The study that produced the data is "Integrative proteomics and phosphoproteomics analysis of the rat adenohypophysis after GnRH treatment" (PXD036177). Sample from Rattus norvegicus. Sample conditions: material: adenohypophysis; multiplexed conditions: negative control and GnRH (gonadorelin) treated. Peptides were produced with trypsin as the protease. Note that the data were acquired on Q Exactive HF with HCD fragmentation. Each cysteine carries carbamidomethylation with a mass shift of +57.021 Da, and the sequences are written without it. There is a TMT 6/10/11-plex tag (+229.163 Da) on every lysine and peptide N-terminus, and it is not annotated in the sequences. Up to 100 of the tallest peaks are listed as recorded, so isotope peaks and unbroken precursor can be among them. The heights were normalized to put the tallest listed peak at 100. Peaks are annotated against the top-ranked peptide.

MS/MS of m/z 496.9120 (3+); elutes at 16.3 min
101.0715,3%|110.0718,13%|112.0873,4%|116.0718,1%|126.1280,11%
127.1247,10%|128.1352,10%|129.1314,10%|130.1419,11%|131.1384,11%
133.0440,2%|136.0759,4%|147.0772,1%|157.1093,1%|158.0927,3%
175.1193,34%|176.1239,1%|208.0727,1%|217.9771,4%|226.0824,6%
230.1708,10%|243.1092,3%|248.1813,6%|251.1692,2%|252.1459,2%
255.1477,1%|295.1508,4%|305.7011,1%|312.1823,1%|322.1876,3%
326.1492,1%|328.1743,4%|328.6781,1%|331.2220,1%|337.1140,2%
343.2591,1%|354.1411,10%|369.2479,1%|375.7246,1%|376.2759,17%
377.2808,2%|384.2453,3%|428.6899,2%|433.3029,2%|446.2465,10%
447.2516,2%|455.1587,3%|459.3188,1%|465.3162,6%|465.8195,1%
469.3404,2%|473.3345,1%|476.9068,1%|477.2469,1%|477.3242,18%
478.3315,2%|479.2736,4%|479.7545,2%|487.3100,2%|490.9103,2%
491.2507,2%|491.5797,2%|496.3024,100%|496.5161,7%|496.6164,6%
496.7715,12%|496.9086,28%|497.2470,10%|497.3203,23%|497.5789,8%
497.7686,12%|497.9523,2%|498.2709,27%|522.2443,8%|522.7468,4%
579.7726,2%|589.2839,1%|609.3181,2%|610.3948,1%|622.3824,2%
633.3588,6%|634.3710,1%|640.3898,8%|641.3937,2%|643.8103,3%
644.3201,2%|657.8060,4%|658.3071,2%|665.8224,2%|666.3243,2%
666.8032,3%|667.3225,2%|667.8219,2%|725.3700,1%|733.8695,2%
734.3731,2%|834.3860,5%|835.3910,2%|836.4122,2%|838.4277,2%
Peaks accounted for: y1 (175.1193) | y2 (312.1823) | y5 (633.3588) | y8^2+ (522.2443) | b1 (331.2220) | b2 (446.2465) | b8^2+ (589.2839) | b9^2+ (657.8060) | y1-H2O (157.1093) | y1-NH3 (158.0927) | y2-NH3 (295.1508) | y4-NH3 (479.2736) | prec-H2O^3+ (490.9103) | prec^3+ (496.9086) | int. HAL (322.1876) | H immonium (110.0718) | R-NH3 immonium (112.0873) | C(cam) immonium (133.0440) | intact tag (230.1708) | reporter (126.1280) | reporter (127.1247) | reporter (128.1352) | reporter (129.1314) | reporter (130.1419) | reporter (131.1384) | y1 M+1 (176.1239) | b2 M+1 (447.2516) | prec^3+ M+1 (497.2470) | prec^3+ M+2 (497.5789) | y8^2+ M+1 (522.7468) | b9^2+ M+1 (658.3071)
Putative IDs:
* TDLCDHALHR with a sodium ion in place of a proton (+21.982 Da); the site is not settled [probable, 90%]
Source protein: Canopy 2 homolog (Zebrafish) (Cnpy2, A0A8I6APW9); Location: 168-177